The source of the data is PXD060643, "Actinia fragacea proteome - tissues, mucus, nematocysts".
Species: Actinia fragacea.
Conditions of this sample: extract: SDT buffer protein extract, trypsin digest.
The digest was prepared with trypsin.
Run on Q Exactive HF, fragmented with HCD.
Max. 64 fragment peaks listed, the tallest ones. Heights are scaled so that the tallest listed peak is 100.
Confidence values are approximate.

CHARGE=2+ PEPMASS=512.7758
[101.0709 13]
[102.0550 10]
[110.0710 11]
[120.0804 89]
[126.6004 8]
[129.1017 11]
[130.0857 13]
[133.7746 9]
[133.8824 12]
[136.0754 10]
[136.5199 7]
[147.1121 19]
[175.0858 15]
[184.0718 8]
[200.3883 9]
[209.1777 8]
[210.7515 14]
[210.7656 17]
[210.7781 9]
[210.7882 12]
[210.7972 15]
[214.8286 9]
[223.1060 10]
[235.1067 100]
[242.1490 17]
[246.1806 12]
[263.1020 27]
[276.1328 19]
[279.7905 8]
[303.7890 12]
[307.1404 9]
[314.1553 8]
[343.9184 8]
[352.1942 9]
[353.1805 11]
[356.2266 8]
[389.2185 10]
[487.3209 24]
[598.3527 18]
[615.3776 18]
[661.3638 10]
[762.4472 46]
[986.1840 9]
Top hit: DFFQLQVK
Confidence in the match: very strong, 99%
Theoretical neutral mass: 1023.5389 Da
Intensity explained: 62%
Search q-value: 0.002
Protein match: Protocadherin Fat 4-like (LOC116287419, A0A6P8HBT4)
Observed mass: 1023.537 Da
Residues whose order the peaks leave open: D1-F2, L5-Q6
Fragment ions: y1 at 147.1121, y2 at 246.1806, y4 at 487.3209, y5 at 615.3776, y6 at 762.4472, b2 at 263.1020, y1-H2O at 129.1017, y1-NH3 at 130.0857, y3-H2O at 356.2266, y5-NH3 at 598.3527, a2 at 235.1067, QL internal at 242.1490, FQ internal at 276.1328, FQL internal at 389.2185, imm Q at 101.0709, imm F at 120.0804